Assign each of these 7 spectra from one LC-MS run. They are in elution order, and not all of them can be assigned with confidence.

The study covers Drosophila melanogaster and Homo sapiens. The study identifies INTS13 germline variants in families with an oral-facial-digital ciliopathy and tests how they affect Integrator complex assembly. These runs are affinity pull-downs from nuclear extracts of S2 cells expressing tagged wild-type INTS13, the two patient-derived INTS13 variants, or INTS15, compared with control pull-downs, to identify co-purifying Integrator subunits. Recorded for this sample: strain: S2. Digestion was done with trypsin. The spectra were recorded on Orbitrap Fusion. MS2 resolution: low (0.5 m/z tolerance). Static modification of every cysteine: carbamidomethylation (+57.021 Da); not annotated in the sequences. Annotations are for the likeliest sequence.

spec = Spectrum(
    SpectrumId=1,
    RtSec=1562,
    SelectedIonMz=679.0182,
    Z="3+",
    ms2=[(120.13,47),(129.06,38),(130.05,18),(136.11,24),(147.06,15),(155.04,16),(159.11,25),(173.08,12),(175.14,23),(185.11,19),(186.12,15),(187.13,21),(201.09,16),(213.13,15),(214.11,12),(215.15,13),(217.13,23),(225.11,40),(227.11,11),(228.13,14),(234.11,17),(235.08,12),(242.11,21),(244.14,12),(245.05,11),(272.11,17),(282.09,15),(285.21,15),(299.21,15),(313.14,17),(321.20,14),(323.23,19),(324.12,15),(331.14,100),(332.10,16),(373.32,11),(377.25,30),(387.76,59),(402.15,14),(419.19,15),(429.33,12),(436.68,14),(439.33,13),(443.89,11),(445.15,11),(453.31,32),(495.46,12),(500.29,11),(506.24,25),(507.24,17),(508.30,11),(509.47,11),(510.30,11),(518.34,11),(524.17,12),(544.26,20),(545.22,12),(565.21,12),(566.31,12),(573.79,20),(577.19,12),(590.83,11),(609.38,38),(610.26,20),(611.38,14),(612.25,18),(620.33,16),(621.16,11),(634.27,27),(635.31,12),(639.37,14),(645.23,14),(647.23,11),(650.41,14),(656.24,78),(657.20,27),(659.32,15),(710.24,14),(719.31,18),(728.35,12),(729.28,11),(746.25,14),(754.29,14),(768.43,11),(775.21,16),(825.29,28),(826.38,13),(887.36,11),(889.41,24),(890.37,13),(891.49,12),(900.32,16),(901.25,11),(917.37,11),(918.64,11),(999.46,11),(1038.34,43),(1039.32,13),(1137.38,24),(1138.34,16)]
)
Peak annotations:
* 129.06 = y1-H2O
* 147.06 = y1
* 159.11 = imm(W)
* 225.11 = b2
* 234.11 = y2
* 321.20 = y3
* 323.23 = b6++
* 387.76 = b7++
* 453.31 = b8++
* 509.47 = y9++
* 573.79 = b10++
* 609.38 = b11++
* 620.33 = y5
* 645.23 = b6
* 719.31 = y6
* 887.36 = b8-H2O
* 889.41 = y8
* 890.37 = y8 iso1
Sequence: SHVSPHEMLQAVVLWSSK
Certainty: confident
Could also be: none in contention
Precursor error: -1.4 ppm
Matched intensity: 23%
From protein: Ubiquitin carboxyl-terminal hydrolase 39 (Usp39, Q9VWP1)
Protein positions: 226-243
Precursor neutral mass: 2034.033 Da

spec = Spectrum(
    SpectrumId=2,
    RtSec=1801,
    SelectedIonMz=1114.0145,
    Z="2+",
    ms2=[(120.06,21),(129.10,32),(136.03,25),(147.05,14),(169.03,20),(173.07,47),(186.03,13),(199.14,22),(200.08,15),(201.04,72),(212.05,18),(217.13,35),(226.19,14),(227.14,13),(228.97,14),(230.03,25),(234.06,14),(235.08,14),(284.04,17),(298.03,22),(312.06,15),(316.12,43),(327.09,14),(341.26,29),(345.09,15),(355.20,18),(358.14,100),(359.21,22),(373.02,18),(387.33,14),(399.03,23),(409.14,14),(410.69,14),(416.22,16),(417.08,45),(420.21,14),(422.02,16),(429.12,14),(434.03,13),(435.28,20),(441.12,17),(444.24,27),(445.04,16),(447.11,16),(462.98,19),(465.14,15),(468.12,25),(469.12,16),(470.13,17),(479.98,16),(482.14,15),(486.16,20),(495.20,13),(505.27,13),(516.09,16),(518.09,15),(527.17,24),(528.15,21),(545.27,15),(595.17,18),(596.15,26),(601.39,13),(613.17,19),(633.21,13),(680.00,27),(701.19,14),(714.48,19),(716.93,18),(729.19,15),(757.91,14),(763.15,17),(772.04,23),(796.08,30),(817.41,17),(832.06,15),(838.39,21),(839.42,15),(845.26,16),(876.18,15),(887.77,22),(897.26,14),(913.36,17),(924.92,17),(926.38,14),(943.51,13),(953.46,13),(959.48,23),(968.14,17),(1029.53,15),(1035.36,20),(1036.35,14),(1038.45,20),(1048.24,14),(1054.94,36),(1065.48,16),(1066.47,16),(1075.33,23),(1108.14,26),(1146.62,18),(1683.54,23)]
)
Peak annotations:
* 120.06 = imm(F)
* 129.10 = y1-H2O
* 136.03 = imm(Y)
* 147.05 = y1
* 173.07 = a2
* 201.04 = b2
* 298.03 = b3-H2O
* 316.12 = b3
* 358.14 = y3
* 359.21 = y3 iso1
* 399.03 = b4-H2O
* 417.08 = b4
* 468.12 = y4-H2O
* 486.16 = y4
* 527.17 = b5-H2O
* 545.27 = b5
* 633.21 = y5
* 757.91 = y12++
Sequence: SLDTQPAEMSLEEYFQPNK
Certainty: confident
Could also be: none in contention
Precursor error: -0.3 ppm
Matched intensity: 28%
Precursor neutral mass: 2226.014 Da

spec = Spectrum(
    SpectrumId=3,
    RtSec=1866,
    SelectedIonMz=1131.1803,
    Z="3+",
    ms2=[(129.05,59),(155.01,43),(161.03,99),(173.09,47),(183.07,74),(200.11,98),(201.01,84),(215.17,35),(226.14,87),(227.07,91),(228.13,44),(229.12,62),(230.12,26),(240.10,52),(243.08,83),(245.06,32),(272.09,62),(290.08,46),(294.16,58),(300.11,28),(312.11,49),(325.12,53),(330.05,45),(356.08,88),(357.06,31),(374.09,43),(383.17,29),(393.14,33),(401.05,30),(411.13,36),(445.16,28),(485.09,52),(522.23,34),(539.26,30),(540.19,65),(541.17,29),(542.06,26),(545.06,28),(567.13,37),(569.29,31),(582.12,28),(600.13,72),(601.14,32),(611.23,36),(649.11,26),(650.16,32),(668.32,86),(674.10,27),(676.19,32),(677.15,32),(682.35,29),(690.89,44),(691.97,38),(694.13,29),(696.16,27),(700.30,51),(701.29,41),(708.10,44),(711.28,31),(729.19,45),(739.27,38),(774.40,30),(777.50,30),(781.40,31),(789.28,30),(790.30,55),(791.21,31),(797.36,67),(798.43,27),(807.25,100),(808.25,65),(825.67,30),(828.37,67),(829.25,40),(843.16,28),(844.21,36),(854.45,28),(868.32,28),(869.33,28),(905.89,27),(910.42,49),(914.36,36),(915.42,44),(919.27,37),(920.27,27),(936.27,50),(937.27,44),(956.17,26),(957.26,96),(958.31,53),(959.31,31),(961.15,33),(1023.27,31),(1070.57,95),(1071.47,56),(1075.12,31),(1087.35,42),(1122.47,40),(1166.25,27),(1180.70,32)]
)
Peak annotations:
* 161.03 = y2
* 215.17 = a2
* 243.08 = b2
* 290.08 = y3
* 374.09 = b3
* 682.35 = y7-H2O
* 700.30 = y7
* 807.25 = b7
* 808.25 = b7 iso1
* 828.37 = y8
* 829.25 = y8 iso1
* 843.16 = y15++
* 936.27 = b8
* 956.17 = y17++
* 1070.57 = y10
* 1071.47 = y10 iso1
* 1122.47 = b10
Sequence: IEMYGNVEGEENDPEEEDELIEKPLTVEAA
Certainty: fairly confident
Could also be: none in contention
Precursor error: +0.2 ppm
Matched intensity: 21%
From protein: THO complex subunit 6 (thoc6, Q9VTV1)
Protein positions: 321-350
Precursor neutral mass: 3390.519 Da

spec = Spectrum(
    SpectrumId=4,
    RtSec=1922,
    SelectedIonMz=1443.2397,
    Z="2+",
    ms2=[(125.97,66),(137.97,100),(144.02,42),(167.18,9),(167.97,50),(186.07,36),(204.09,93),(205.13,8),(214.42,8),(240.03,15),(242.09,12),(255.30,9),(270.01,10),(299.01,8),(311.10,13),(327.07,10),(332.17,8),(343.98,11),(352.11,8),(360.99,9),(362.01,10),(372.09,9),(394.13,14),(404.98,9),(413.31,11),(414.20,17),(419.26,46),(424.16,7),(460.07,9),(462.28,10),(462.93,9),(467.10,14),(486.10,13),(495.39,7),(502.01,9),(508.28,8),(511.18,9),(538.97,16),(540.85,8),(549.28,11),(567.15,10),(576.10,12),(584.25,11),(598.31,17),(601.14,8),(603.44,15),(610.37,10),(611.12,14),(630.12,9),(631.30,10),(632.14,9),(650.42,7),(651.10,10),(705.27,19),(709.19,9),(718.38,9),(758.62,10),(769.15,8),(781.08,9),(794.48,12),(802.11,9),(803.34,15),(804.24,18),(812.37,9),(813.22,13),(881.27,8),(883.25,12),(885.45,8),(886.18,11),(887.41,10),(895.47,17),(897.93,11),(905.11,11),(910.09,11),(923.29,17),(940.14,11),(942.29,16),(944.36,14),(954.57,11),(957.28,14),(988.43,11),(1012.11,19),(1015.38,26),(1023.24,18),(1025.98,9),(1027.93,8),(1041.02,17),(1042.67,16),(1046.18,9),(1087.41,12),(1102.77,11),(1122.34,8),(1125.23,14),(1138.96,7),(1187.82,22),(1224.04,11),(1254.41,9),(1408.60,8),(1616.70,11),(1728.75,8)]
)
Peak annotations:
* 240.03 = b2-NH3
* 327.07 = b3-NH3
* 343.98 = b3
* 360.99 = y3
* 462.28 = y4
* 502.01 = a5
* 576.10 = y5
* 601.14 = a6
* 611.12 = b6-H2O
* 705.27 = y6
* 804.24 = y7
* 957.28 = b9
* 1728.75 = y16
Sequence: QQSSVVDNVTVINATDLSPLVENTDVK
Certainty: fairly confident
Could also be: none in contention
Precursor error: -0.6 ppm
Matched intensity: 11%
From protein: UDP-N-acetylglucosamine--peptide N-acetylglucosaminyltransferase 110 kDa subunit (sxc, Q7KJA9)
Protein positions: 753-779
Precursor neutral mass: 2884.465 Da

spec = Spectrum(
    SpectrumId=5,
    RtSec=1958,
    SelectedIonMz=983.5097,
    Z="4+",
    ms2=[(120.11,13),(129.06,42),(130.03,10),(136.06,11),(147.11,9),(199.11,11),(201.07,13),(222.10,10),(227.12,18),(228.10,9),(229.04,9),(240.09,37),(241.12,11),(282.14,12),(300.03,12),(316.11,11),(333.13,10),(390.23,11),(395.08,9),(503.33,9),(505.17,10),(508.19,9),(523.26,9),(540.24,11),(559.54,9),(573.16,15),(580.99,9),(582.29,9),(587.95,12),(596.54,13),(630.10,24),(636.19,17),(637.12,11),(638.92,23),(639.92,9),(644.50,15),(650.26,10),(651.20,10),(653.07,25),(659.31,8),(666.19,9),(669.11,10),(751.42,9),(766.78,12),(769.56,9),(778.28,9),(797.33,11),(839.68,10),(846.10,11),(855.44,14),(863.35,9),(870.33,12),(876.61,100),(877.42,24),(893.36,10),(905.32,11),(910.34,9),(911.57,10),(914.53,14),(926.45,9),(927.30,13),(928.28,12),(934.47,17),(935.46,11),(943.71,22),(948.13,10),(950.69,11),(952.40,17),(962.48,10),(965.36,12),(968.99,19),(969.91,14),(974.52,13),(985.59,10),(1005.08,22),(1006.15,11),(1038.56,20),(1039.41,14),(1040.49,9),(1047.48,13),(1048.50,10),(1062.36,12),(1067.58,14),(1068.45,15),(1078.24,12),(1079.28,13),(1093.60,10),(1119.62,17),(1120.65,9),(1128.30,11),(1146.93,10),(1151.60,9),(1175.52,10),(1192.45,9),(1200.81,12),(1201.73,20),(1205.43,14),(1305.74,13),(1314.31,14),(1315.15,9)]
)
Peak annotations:
* 120.11 = imm(F)
* 129.06 = y1-H2O
* 136.06 = imm(Y)
* 147.11 = y1
* 240.09 = b2-H2O
* 596.54 = b11++
* 653.07 = b12++
* 778.28 = y6
* 797.33 = b7
* 876.61 = y22+++
* 962.48 = b17++
* 1038.56 = y8
* 1039.41 = y8 iso1
* 1062.36 = y18++
* 1119.62 = y19++
* 1175.52 = y9
* 1314.31 = y22++
Sequence: EKPNSLKPLALLPEYDDAGNVQSYLHPYEFELLK
Certainty: confident
Could also be: none in contention
Precursor error: +0.1 ppm
Matched intensity: 27%
From protein: Exosome complex component 10 homolog (Rrp6, Q9VFF3)
Protein positions: 214-247
Precursor neutral mass: 3930.010 Da

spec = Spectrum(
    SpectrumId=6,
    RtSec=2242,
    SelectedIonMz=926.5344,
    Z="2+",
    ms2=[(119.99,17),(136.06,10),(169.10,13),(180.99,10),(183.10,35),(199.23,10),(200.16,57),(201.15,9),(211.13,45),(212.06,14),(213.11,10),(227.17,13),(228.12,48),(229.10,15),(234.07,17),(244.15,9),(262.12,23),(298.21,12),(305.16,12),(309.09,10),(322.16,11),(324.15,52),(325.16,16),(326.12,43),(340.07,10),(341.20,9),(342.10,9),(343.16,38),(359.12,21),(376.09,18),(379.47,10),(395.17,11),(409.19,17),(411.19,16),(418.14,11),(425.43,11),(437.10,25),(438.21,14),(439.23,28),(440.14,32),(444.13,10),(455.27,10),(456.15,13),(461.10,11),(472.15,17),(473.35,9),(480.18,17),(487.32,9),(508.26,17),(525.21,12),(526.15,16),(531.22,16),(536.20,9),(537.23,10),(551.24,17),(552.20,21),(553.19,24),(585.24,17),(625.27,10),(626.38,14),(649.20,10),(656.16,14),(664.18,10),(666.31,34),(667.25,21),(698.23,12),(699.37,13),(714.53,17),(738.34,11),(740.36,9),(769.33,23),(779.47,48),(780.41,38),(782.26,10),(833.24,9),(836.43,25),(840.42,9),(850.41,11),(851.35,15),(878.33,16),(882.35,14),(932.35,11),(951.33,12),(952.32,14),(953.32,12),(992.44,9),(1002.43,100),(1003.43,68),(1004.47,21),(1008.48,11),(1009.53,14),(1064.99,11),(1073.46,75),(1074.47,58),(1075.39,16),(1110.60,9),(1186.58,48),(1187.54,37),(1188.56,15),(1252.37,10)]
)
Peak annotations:
* 200.16 = a2
* 211.13 = b2-NH3
* 228.12 = b2
* 234.07 = y2
* 305.16 = y3
* 326.12 = b3-NH3
* 343.16 = b3
* 418.14 = y4
* 440.14 = b4
* 525.21 = a5
* 531.22 = y5
* 536.20 = b5-NH3
* 553.19 = b5
* 626.38 = y6-H2O
* 649.20 = b6-NH3
* 666.31 = b6
* 779.47 = b7
* 850.41 = b8
* 1002.43 = y9
* 1003.43 = y9 iso1
* 1073.46 = y10
* 1074.47 = y10 iso1
* 1186.58 = y11
* 1187.54 = y11 iso1
Sequence: NIDPLLLAPTCILLASK
Certainty: confident
Could also be: none in contention
Precursor error: +0.2 ppm
Matched intensity: 43%
From protein: Cyclin-C (CycC, P25008)
Protein positions: 80-96
Precursor neutral mass: 1851.054 Da

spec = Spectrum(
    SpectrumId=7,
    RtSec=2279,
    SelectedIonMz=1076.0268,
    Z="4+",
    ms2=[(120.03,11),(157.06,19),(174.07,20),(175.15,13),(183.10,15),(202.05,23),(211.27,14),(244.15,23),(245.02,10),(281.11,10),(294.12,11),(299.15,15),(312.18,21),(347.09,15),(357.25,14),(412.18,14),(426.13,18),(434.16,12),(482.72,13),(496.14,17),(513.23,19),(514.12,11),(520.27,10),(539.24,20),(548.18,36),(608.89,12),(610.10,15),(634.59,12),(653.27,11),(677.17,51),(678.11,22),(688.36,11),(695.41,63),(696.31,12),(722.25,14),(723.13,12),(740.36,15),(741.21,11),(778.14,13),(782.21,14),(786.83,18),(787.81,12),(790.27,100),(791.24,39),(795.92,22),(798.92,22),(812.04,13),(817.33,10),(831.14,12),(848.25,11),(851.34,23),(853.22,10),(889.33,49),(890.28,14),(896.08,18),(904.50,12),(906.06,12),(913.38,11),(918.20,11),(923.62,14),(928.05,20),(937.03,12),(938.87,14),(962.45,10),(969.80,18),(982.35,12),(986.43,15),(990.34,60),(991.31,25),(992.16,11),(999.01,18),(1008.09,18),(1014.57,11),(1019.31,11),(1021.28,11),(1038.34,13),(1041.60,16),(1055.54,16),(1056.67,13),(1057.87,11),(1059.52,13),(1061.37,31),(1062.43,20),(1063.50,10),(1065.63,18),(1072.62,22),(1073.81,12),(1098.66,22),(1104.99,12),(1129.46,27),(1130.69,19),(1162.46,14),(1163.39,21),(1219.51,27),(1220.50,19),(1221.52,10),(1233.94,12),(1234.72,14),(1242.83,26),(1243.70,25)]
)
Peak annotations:
* 120.03 = imm(F)
* 202.05 = b2
* 412.18 = b4
* 434.16 = y3
* 513.23 = b5
* 548.18 = y4
* 677.17 = y5
* 678.11 = y5 iso1
* 722.25 = b7-H2O
* 740.36 = b7
* 790.27 = y6
* 791.24 = y6 iso1
* 889.33 = y7
* 890.28 = y7 iso1
* 990.34 = y8
* 991.31 = y8 iso1
* 1061.37 = y9
* 1062.43 = y9 iso1
* 1072.62 = y19++
* 1162.46 = y10
* 1219.51 = y11
* 1220.50 = y11 iso1
Sequence: NSPLTNIMM[+15.9949]SELNELLPEDKGHNFLDLGTATVLENQMR
Certainty: leaning
Could also be: NSPLTNIM[+15.9949]MSELNELLPEDKGHNFLDLGTATVLENQMR [doubtful]
Same sequence; the site is what is uncertain.
From protein: Eukaryotic translation initiation factor 3 subunit H (eIF3h, Q9U9Q4)
Protein positions: 188-225
Precursor neutral mass: 4300.078 Da